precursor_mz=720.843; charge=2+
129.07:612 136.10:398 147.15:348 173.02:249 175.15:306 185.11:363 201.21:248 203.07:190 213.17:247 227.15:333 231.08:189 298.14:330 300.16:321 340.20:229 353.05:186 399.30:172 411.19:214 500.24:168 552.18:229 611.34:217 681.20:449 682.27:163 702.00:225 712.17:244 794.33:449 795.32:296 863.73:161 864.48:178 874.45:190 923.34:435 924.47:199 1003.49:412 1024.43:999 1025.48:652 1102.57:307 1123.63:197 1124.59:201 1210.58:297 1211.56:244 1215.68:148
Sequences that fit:
- ETSVTEIEETFR (prob. 0.99)
Mods: none
Molecular formula: C61H97N15O25
Calculated mass: 1439.6780 Da
Matched intensity: 48%
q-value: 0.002
Measured neutral mass: 1439.671 Da
Peaks accounted for: y1 at 175.15 | a2 at 203.07 | b2-H2O at 213.17 | b2 at 231.08 | b5-H2O at 500.24 | y4 at 552.18 | y5 at 681.20 | y5 M+1 at 682.27 | y6 at 794.33 | y6 M+1 at 795.32 | y7 at 923.34 | y7 M+1 at 924.47 | y8 at 1024.43 | y8 M+1 at 1025.48 | y9 at 1123.63 | y10 at 1210.58 | y10 M+1 at 1211.56

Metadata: Species of origin: Xenopus laevis. The digesting enzyme was trypsin. The instrument was Orbitrap Fusion, and the fragmentation method was HCD. Fragment m/z values are accurate only to about 0.5.